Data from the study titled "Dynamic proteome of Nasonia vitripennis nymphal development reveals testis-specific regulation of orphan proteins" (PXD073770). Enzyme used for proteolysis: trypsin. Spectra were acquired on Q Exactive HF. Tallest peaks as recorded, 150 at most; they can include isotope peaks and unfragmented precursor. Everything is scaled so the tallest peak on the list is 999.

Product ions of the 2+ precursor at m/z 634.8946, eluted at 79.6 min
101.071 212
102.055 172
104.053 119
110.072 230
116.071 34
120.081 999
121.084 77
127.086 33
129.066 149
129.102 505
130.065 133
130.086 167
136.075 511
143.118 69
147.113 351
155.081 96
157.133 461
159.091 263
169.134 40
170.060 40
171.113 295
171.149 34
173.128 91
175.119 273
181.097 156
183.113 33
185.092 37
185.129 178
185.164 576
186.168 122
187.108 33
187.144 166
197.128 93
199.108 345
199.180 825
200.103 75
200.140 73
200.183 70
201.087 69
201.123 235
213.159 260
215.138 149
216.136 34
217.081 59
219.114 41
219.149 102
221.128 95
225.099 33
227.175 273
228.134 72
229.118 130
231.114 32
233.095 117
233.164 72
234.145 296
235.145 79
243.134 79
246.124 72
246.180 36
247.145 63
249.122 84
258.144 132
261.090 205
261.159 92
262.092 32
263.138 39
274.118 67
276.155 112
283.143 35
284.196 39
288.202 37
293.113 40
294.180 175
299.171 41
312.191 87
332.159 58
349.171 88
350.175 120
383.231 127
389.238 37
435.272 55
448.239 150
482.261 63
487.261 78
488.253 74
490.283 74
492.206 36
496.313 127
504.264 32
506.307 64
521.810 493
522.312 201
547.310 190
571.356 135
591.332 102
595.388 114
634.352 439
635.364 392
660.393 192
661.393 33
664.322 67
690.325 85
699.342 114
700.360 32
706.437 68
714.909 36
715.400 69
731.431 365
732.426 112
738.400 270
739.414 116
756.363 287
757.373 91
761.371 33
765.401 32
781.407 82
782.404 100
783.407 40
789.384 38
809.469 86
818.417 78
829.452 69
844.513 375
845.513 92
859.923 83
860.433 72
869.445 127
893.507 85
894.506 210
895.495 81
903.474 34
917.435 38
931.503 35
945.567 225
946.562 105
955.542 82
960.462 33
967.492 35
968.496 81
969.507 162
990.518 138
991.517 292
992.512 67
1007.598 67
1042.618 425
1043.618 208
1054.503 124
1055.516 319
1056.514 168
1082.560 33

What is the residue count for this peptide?
A total of 12 residues.

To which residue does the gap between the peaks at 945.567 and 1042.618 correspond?
Difference 97.051, in line with proline (P) (residue mass 97.053).

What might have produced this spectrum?
  IIPTIALVVDSK [99%]

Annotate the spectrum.
| m/z | ion |
|---|---|
| 199.180 | a2 |
| 129.102 | y1-H2O |
| 521.810 | y10++ |
| 1042.618 | y10 |
| 844.513 | y8 |
| 731.431 | y7 |
| 147.113 | y1 |
| 234.145 | y2 |
| 227.175 | b2 |
| 945.567 | y9 |
| 1043.618 | y10 iso1 |
| 522.312 | y10++ iso1 |
| 660.393 | y6 |
| 547.310 | y5 |
| 294.180 | internal IPT-H2O |
| 130.086 | y1-NH3 |
| 448.239 | y4 |
| 496.313 | internal PTIAL |
| 383.231 | internal PTIA |
| 946.562 | y9 iso1 |
| 845.513 | y8 iso1 |
| 349.171 | y3 |
| 312.191 | internal IPT |
| 200.183 | a2 iso1 |
| 284.196 | internal ALV |
| 216.136 | y2-H2O |
| 661.393 | y6 iso1 |

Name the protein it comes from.
Thioredoxin domain-containing protein 9 (A0A7M7QD02), residues 133 to 144.

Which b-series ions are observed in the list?
b2.

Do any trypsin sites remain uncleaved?
It has none.

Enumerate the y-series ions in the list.
y1, y2, y3, y4, y5, y6, y7, y8, y9 and y10.